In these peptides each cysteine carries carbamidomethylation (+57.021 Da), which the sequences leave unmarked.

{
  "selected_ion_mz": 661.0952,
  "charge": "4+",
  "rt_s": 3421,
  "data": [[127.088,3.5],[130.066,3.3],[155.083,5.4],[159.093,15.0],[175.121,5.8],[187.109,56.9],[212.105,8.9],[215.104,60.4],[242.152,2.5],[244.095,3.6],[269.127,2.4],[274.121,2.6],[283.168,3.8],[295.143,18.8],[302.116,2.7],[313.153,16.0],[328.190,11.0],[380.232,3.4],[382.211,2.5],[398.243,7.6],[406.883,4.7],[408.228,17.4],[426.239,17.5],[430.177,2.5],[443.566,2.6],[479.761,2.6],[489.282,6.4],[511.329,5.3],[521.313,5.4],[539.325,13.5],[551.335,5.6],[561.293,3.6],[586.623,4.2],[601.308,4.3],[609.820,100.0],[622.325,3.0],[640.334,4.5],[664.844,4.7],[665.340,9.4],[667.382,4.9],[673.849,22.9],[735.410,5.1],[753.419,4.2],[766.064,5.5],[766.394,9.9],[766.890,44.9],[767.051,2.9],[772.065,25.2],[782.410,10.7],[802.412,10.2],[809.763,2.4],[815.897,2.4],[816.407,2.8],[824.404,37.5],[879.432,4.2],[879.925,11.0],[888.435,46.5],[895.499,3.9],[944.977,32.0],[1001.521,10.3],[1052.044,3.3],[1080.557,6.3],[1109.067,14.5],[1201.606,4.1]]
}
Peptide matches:
* DVLPGGTIIQDWQPYRPSESNLR	99%
Modifications: none; Monoisotopic mass: 2640.3296 Da; Intensity explained: 84%; Cleavages seen: 17 of 22; From protein: Probable N-acetyltransferase 16 (NAT16, Q8N8M0); Protein's organism: Homo sapiens; Precursor neutral mass: 2640.352 Da; Order not fixed by the main ion series: D1-V2, P17-E19, S20-L22
Assignments: 127.09 (internal PG-CO), 155.08 (internal PG), 159.09 (W immonium), 175.12 (y1), 187.11 (a2), 212.11 (internal PGG), 215.10 (b2), 242.15 (internal IQ), 244.10 (internal QD), 274.12 (internal DW-CO), 302.12 (internal DW), 313.15 (internal PGGT), 328.19 (b3), 406.88 (y10+++), 426.24 (internal PGGTI), 430.18 (internal QDW), 479.76 (y8++), 489.28 (y4), 539.33 (internal PGGTII), 561.29 (y9++), 601.31 (y10-NH3++), 609.82 (y10++), 622.33 (b7-H2O), 640.33 (b7), 664.84 (y11-H2O++), 665.34 (y11-NH3++), 673.85 (y11++), 735.41 (b8-H2O), 753.42 (b8), 766.89 (y12++), 772.07 (y20+++), 802.41 (y7), 809.76 (y21+++), 815.90 (y13-NH3++), 824.40 (y13++), 879.43 (y14-H2O++), 879.93 (y14-NH3++), 888.44 (y14++), 944.98 (y15++), 1001.52 (y16++), 1052.04 (y17++), 1080.56 (y18++), 1109.07 (y19++), 1201.61 (y10-NH3)

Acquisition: Source species: Homo sapiens. The enzyme used for digestion was trypsin. Peptides were fragmented with HCD.